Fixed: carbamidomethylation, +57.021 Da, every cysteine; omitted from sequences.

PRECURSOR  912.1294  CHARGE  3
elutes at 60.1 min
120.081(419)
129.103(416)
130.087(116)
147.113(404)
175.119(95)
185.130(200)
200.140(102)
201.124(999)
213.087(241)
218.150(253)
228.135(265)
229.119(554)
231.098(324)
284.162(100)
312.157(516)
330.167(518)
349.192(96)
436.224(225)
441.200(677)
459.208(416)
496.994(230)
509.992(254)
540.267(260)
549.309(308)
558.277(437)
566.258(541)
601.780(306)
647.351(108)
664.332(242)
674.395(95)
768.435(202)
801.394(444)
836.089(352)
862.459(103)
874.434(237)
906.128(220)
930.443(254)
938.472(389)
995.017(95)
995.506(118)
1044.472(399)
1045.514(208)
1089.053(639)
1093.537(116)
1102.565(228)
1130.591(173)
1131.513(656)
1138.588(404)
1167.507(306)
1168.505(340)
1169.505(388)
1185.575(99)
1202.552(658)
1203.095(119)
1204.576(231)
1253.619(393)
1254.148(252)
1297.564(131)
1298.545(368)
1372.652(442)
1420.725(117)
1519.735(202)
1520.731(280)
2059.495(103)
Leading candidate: DLTEVSTLKDLFGLASNEHDLSMAK (0.99)
PTMs: none
Molecular formula: C118H192N30O42S
Calculated monoisotopic mass: 2733.3531 Da
Precursor error: +4.8 ppm
Intensity explained: 78%
Source protein: DCC-interacting protein 13-beta (APPL2, Q8NEU8)
Neutral mass: 2733.366 Da
Residues whose order the peaks leave open: D1-L2, S6-T7, G13-L14
Fragment annotation:
imm F 120.081
y1-H2O 129.103
y1-NH3 130.087
y1 147.113
int LA 185.130
y2-H2O 200.140
a2 201.124
int TE-H2O 213.087
y2 218.150
b2 229.119
int TE 231.098
b3-H2O 312.157
b3 330.167
y3 349.192
y4 436.224
b4-H2O 441.200
b4 459.208
b5-H2O 540.267
y5 549.309
b5 558.277
y10++ 566.258
y11++ 601.780
y6 664.332
y7 801.394
y23+++ 836.089
y16++ 874.434
prec-H2O+++ 906.128
y8 930.443
y17++ 938.472
y18++ 995.017
y9 1044.472
y20++ 1089.053
b20++ 1093.537
b10 1102.565
y10 1131.513
y21++ 1138.588
y11 1202.552
y22++ 1203.095
y23++ 1253.619
y13 1372.652
y14 1519.735
y14 iso1 1520.731

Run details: The sample comes from Homo sapiens. The digesting enzyme was trypsin. Fragmentation was done with HCD.